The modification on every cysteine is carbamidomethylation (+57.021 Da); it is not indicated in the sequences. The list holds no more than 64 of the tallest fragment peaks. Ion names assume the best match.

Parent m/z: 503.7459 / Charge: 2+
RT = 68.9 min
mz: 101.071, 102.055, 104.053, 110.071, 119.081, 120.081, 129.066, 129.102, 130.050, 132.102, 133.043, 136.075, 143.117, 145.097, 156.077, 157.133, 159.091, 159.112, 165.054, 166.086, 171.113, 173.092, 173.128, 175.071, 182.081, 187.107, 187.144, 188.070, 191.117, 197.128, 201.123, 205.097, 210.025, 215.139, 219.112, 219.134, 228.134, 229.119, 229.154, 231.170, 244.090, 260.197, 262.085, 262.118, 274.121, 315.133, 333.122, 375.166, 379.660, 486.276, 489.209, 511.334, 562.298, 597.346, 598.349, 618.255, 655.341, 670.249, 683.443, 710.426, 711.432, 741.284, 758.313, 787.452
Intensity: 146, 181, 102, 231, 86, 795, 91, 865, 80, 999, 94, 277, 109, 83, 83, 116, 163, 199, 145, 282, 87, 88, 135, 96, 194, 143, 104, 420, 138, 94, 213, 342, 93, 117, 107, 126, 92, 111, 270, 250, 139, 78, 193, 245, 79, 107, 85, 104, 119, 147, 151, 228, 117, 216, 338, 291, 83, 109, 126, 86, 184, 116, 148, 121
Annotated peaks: y1 +L = 132.102 | y2 +V = 231.170 | b2 +TC = 262.085 | b3 +L = 375.166 | b4 +N = 489.209 | b5 +E = 618.255 | b7-H2O = 758.313 | immonium E = 102.055 | immonium C(cam) = 133.043
Proposed sequence: TCLNEASVL [almost certain, 99%]
Modifications: only the fixed ones; Elemental formula: C41H71N11O16S; Calculated mass: 1005.4801 Da; Matched intensity: 20%; Backbone bonds with an ion: 6 of 8; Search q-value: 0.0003; Neutral mass: 1005.477 Da; Residues the ladder does not order: T1-C2, A6-S7

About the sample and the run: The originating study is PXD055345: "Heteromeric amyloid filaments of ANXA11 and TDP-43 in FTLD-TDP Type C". The analysed material came from Homo sapiens. Recorded for this sample: material: prefrontal cortex, sarkosyl-insoluble filament extract; clinical group: FTLD-TDP type C; extract: sarkosyl-insoluble, chymotrypsin digest; fraction: 1. For digestion, chymotrypsin was used. The fragmentation method was HCD, and the measurements were made on Q Exactive Plus.